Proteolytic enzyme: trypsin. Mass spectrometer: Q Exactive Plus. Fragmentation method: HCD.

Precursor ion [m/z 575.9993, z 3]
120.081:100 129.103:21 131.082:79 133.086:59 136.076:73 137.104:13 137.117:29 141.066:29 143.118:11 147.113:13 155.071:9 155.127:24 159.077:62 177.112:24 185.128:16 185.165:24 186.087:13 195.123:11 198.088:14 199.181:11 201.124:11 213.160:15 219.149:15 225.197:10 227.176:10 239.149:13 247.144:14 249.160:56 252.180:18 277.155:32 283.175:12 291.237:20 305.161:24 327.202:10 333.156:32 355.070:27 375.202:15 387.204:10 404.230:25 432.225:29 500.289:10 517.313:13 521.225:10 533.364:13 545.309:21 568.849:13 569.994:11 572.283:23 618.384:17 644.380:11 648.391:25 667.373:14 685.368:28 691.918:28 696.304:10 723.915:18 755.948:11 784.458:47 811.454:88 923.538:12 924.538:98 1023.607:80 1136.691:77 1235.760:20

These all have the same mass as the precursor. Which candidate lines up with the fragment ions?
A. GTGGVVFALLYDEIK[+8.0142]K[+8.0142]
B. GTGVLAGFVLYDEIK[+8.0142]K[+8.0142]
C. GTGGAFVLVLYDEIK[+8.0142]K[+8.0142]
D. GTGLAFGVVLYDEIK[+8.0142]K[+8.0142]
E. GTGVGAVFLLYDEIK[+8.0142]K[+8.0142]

C fits best. Per candidate, the matched b and y ions number 9 for A, 10 for B, 15 for C, 10 for D and 9 for E.

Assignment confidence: 99%
Identified fragments: 120.081 [Imm-F], 924.538 [y7], 811.454 [y6], 1023.607 [y8], 131.082 [a2], 1136.691 [y9], 136.076 [Imm-Y], 159.077 [b2], 249.160 [internal LY-CO], 784.458 [y14 2+], 277.155 [internal LY], 333.156 [internal GGAF], 141.066 [b2-H2O], 137.117 [y1-H2O], 691.918 [y11 2+], 685.368 [b8-H2O], 648.391 [y5], 185.165 [internal VL-CO], 155.127 [y1], 572.283 [b7-H2O], 291.237 [y2], 1235.760 [y10], 618.384 [y10 2+], 213.160 [internal VL], 375.202 [internal GAFV], 219.149 [internal FV-CO], 198.088 [b3-H2O], 247.144 [internal FV], 533.364 [y4], 568.849 [y9 2+], 186.087 [internal GGA], 755.948 [y13 2+], 569.994 [prec-H2O 3+], 521.225 [internal LYDE]